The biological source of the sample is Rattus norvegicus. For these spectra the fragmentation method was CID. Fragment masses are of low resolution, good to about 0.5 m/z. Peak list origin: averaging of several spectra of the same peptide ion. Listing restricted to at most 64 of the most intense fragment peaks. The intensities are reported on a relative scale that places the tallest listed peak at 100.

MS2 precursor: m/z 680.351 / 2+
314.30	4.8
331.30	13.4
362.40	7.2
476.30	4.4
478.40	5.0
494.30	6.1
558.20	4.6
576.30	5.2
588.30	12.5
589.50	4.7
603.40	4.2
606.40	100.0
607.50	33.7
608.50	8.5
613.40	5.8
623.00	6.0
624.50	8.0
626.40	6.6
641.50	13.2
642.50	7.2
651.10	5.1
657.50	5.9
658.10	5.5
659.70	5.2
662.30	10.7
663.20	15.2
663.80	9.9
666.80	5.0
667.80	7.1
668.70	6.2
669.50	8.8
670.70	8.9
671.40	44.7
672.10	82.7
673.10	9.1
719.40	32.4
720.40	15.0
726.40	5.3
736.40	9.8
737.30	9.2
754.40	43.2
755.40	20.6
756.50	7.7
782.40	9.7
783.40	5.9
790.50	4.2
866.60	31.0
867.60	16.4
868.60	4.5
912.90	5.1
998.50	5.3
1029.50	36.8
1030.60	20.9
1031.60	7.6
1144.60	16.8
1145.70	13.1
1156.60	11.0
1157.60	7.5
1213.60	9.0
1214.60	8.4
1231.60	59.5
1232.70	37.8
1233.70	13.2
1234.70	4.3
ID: KSDYFIPFSAGK (50%); else KSDYFLPFSAGK (50%)
Fragment assignments (first sequence): y6+ (606.40), y7+ (719.40), y8+ (866.60), y9+ (1029.50), y10+ (1144.60), y11+ (1231.60), b3+ (331.30), b4+ (494.30), b5+ (641.50), b6+ (754.40), b8+ (998.50), b10+ (1156.60), b11+ (1213.60), y6-H2O+ (588.30), b3-NH3+ (314.30), b4-H2O+ (476.30), b6-H2O+ (736.40), a5+ (613.40), a6+ (726.40), parent-H2O++ (671.40), y6+ 13C (607.50), b5+ 13C (642.50), y7+ 13C (720.40), b6+ 13C (755.40), y8+ 13C (867.60), y9+ 13C (1030.60), y10+ 13C (1145.70), b10+ 13C (1157.60), y11+ 13C (1232.70)